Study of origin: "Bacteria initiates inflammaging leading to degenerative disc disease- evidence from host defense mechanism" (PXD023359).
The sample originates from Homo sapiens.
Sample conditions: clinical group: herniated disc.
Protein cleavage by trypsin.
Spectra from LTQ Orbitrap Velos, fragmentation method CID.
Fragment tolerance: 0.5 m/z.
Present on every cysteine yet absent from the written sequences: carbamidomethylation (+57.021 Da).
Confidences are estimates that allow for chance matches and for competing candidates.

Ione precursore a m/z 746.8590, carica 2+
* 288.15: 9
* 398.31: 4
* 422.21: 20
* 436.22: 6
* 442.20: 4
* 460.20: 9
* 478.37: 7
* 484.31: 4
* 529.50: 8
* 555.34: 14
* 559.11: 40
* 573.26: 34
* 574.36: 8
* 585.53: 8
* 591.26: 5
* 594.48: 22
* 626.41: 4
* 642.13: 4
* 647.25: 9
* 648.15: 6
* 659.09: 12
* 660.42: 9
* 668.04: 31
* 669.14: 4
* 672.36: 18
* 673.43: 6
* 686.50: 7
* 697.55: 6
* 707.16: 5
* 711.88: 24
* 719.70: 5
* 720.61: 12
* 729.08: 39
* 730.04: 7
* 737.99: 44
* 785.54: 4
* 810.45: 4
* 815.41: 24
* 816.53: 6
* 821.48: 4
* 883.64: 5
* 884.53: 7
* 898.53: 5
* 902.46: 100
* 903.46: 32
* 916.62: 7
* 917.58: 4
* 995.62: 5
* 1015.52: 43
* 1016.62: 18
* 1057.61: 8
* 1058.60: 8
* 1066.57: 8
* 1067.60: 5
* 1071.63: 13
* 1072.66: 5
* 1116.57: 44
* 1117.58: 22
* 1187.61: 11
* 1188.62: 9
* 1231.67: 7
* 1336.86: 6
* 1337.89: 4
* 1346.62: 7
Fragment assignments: y3 = 422.21, y5 = 672.36, y6 = 815.41, y7 = 902.46, y8 = 1015.52, y9 = 1116.57, y10 = 1187.61, y10^2+ = 594.48, y11^2+ = 668.04, b5 = 478.37, b6 = 591.26, b8 = 821.48, b10 = 1071.63, b11 = 1231.67, b12 = 1346.62, y7-H2O = 884.53, y11-H2O^2+ = 659.09, b3-H2O = 288.15, b5-H2O = 460.20, b6-H2O = 573.26, b7-H2O = 660.42, b9-H2O = 916.62, y9^2+ or y4 = 559.11, prec-H2O^2+ = 737.99, b6-H2O iso1 = 574.36, y5 iso1 = 673.43, y6 iso1 = 816.53, y7 iso1 = 903.46, b9-H2O iso1 = 917.58, y8 iso1 = 1016.62, b10 iso1 = 1072.66, y9 iso1 = 1117.58, y10 iso1 = 1188.62
Top hit: GTFATLSE[Methyl]LHCDK (90%)
Elemental formula: C64H101N17O22S | Neutral mass: 1491.703 Da | Residues the ladder does not order: G1-T2, L9-H10